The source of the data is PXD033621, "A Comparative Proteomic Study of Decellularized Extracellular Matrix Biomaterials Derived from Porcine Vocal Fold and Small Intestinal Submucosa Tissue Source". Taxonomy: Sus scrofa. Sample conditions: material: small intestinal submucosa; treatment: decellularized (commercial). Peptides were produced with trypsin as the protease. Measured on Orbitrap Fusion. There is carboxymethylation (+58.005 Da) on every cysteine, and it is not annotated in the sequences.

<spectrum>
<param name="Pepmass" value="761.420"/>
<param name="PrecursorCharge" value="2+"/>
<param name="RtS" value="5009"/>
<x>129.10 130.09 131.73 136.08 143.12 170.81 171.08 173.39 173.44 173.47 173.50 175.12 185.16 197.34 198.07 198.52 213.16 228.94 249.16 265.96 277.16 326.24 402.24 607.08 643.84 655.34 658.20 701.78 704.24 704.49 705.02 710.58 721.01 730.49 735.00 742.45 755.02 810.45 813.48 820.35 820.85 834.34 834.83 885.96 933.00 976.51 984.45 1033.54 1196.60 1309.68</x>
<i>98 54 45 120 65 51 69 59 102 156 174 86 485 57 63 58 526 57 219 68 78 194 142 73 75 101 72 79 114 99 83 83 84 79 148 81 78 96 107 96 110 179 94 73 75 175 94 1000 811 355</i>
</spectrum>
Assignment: VIIYGM(diox)ANLLTGPK [probable, 90%]
Modifications: dioxidation on M6
Chemical formula: C69H116N16O20S
Monoisotopic mass: 1520.8273 Da
Bond coverage: 7 of 13
Observed mass: 1520.825 Da
Peak assignments: 129.10 is y1-H2O, 130.09 is y1-NH3, 136.08 is Y immonium, 185.16 is a2, 213.16 is b2, 249.16 is IY-CO internal, 277.16 is IY internal, 326.24 is b3, 402.24 is y4, 655.34 is y12 2+, 742.45 is y7, 813.48 is y8, 976.51 is y9, 1033.54 is y10, 1196.60 is y11, 1309.68 is y12